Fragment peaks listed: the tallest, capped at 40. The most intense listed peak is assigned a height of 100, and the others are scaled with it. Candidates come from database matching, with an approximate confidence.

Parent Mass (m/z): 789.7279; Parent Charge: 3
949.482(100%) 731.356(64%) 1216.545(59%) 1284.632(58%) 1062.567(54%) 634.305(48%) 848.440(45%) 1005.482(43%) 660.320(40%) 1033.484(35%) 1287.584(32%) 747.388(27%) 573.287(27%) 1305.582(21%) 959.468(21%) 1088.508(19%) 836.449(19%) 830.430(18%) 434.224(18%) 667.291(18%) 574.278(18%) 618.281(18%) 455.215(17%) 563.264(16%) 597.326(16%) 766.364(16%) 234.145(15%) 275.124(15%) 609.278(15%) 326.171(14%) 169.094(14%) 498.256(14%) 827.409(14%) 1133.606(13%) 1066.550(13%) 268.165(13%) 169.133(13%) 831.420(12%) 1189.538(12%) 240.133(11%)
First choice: HHQTYVN[Ammonia-loss]GLNSALTTIAEAESK (prob. 0.65)
Observed mass: 2366.162 Da
Assigned peaks:
949.482(100%) [y9+] 731.356(64%) [?] 1216.545(59%) [b11-H2O+] 1284.632(58%) [?] 1062.567(54%) [y10+] 634.305(48%) [y6+] 848.440(45%) [y8+] 1005.482(43%) [?] 660.320(40%) [?] 1033.484(35%) [b9+] 1287.584(32%) [b12-H2O+] 747.388(27%) [y7+] 573.287(27%) [?] 1305.582(21%) [?] 959.468(21%) [?] 1088.508(19%) [?] 836.449(19%) [?] 830.430(18%) [y8-H2O+] 434.224(18%) [y4+] 667.291(18%) [b5+] 574.278(18%) [?] 618.281(18%) [?] 455.215(17%) [?] 563.264(16%) [y5+] 597.326(16%) [?] 766.364(16%) [b6+] 234.145(15%) [y2+] 275.124(15%) [b2+] 609.278(15%) [?] 326.171(14%) [?] 169.094(14%) [?] 498.256(14%) [?] 827.409(14%) [?] 1133.606(13%) [y11+] 1066.550(13%) [?] 268.165(13%) [?] 169.133(13%) [?] 831.420(12%) [?] 1189.538(12%) [?] 240.133(11%) [?]

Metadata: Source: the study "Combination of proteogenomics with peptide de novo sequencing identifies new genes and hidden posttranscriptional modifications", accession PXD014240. In terms of species, the sample is from Sordaria macrospora. Cleavage enzyme: trypsin.